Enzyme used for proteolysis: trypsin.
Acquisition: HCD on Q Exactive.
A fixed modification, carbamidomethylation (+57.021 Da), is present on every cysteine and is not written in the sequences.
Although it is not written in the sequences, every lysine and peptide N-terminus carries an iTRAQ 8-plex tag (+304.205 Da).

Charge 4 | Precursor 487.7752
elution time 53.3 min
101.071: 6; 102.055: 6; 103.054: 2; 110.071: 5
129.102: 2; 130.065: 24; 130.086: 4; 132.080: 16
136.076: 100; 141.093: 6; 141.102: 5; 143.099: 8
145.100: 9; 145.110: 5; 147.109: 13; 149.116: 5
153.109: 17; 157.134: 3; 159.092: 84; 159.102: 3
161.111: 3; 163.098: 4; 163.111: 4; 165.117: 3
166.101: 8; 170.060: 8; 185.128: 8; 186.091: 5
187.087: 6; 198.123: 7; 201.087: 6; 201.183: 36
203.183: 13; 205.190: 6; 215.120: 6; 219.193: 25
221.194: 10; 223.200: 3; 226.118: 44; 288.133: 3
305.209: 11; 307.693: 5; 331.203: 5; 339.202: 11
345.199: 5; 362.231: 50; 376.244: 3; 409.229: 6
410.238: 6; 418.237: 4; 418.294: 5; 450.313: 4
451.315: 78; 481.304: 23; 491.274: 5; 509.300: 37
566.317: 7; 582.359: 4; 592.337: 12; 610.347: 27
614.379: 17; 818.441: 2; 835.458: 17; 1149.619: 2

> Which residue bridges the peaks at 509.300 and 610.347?
Here the gap is 101.047, a match for threonine (T) with its residue mass of 101.048.

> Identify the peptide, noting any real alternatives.
1. GFTPQLAEWYK (98%)

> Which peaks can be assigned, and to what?
101.071: immonium Q
102.055: immonium E
136.076: immonium Y
157.134: internal LA-CO
159.092: immonium W
185.128: internal LA
198.123: internal PQ-CO
201.087: internal AE
226.118: internal PQ
305.209: whole tag
307.693: y2(2+)
339.202: internal PQL
362.231: b1
410.238: internal PQLA
451.315: y1
481.304: a2
509.300: b2
582.359: a3
592.337: b3-H2O
610.347: b3
614.379: y2
835.458: b5

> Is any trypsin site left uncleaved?
None.

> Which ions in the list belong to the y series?
y1 and y2.